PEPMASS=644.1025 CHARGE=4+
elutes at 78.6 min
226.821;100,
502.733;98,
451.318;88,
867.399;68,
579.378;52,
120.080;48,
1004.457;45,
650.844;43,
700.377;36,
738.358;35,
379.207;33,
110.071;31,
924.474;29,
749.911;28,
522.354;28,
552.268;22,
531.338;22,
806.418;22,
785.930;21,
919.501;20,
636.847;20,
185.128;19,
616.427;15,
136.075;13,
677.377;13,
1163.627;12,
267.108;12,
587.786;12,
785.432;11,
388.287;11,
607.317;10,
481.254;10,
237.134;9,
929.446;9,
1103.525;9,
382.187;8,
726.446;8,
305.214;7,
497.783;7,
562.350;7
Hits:
1. K(tmtpro)EDELPFHVVAYDFGAK(tmtpro) - 85%
2. (tmtpro)-KEDELPFHVVAYDFGAK(tmtpro) - 10%
The doubt is over which residue is modified.
Mods: a TMTpro tag on K1 and a TMTpro tag on K17
Intensity explained: 50%
Bonds covered: 13 of 16
Precursor neutral mass: 2572.381 Da
Order not fixed by the main ion series: K1-E2, P6-F7, Y12-D13
Interpreted peaks, assuming the first: y1 (451.318) | y3 (579.378) | F immonium (120.080) | b8++ (650.844) | b9++ (700.377) | H immonium (110.071) | b13++ (924.474) | b10++ (749.911) | y2 (522.354) | b4 (806.418) | b11++ isotope (785.930) | b5 (919.501) | Y immonium (136.075) | b3 (677.377) | b7 (1163.627) | b11++ (785.432) | PFHV internal (481.254) | HV internal (237.134) | PFH internal (382.187) | y4 (726.446) | tag ion (305.214) | b2 (562.350)

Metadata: Proteolysis was carried out with trypsin. Source instrument: Orbitrap Fusion Lumos.